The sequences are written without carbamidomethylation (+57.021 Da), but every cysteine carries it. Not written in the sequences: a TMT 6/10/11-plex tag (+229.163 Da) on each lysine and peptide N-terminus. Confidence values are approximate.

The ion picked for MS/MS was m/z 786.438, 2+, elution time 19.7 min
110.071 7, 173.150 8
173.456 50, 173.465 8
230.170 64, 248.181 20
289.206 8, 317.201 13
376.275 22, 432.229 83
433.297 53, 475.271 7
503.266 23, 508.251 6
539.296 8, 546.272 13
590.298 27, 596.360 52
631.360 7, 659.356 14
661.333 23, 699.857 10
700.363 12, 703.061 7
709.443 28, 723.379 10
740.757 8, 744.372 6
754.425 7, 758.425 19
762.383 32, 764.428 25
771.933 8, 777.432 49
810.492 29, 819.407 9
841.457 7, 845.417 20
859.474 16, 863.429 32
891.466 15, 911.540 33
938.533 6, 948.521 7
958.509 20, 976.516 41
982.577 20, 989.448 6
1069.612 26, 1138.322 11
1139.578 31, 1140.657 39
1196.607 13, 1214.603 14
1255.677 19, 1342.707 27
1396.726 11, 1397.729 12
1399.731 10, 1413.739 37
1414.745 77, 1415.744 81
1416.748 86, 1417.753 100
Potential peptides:
1. SDASATTLYGK	very strong, 99%
PTMs: only the fixed ones; Molecular formula: C63[13C]8H116N14[15N]2O23; Monoisotopic mass: 1570.8608 Da; Matched intensity: 49%; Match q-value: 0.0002; Neutral mass: 1570.861 Da
Ions assigned: tag ion (230.17) | a1 (289.21) | b1 (317.20) | y1 (376.28) | b2 (432.23) | y2 (433.30) | a3 (475.27) | b3 (503.27) | b4 (590.30) | y3 (596.36) | b5 (661.33) | y4 (709.44) | b6-18 (744.37) | b6 (762.38) | precursor-18(2+) (777.43) | y5 (810.49) | b7-18 (845.42) | b7 (863.43) | y6 (911.54) | a8 (948.52) | b8-18 (958.51) | b8 (976.52) | y7 (982.58) | y8 (1069.61) | b9 (1139.58) | b10 (1196.61) | y10 (1255.68)

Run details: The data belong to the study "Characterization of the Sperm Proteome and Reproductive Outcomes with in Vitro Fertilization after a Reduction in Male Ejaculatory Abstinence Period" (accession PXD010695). Species: Homo sapiens. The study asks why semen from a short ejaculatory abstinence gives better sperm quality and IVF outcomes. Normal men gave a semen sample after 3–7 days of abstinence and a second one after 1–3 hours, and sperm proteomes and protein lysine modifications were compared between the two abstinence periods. Recorded for this sample: material: sperm from semen; clinical group: normal. The enzyme used for digestion was trypsin. Instrument: Orbitrap Fusion; fragmentation: HCD.